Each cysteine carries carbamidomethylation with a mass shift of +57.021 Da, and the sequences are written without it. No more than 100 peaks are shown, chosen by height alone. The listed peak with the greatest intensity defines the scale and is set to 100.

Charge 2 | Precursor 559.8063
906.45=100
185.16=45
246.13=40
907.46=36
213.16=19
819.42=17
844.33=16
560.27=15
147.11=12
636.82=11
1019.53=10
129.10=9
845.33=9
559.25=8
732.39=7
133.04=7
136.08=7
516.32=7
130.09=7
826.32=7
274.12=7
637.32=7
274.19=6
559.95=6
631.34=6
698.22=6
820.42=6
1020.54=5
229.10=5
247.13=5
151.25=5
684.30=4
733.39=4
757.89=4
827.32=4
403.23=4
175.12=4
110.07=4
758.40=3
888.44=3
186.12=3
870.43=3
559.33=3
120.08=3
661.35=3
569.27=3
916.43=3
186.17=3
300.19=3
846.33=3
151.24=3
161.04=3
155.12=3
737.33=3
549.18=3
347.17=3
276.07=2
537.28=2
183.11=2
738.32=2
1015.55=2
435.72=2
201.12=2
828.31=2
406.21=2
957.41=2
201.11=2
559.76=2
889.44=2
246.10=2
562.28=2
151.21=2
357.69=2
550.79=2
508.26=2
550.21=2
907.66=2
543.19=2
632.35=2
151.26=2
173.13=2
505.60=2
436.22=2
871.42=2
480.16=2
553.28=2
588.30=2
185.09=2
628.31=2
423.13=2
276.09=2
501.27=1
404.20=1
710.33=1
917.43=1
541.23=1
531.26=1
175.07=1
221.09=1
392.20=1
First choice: VLSSTDLEVR (very strong)
Modifications: none
Chemical formula: C47H83N13O18
Error: +0.1 ppm
Bonds covered: 9 of 9
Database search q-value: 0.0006
Source protein: Coatomer subunit beta (A0A0K2ULC9)
Protein positions: 328-337
Order taken from the database: none
Identified fragments: 173.13 internal LS-CO, 175.07 internal SS, 175.12 y1, 183.11 internal LS-H2O, 185.16 a2, 186.17 a2 13C, 201.12 internal LS, 213.16 b2, 274.19 y2, 300.19 b3, 357.69 y6-H2O(2+), 403.23 y3, 501.27 y9-H2O(2+), 516.32 y4, 631.34 y5, 632.35 y5 13C, 732.39 y6, 733.39 y6 13C, 819.42 y7, 820.42 y7 13C, 888.44 y8-H2O, 889.44 y8-H2O 13C, 906.45 y8, 907.46 y8 13C, 1019.53 y9, 1020.54 y9 13C

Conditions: The sample was taken from Lepeophtheirus salmonis. Recorded for this sample: material: cement (egg string material); time: adult female; extract: SDS-PAGE gel band at 100 kDa. For digestion, trypsin was used. Spectra were acquired by HCD fragmentation; the instrument was Orbitrap Eclipse.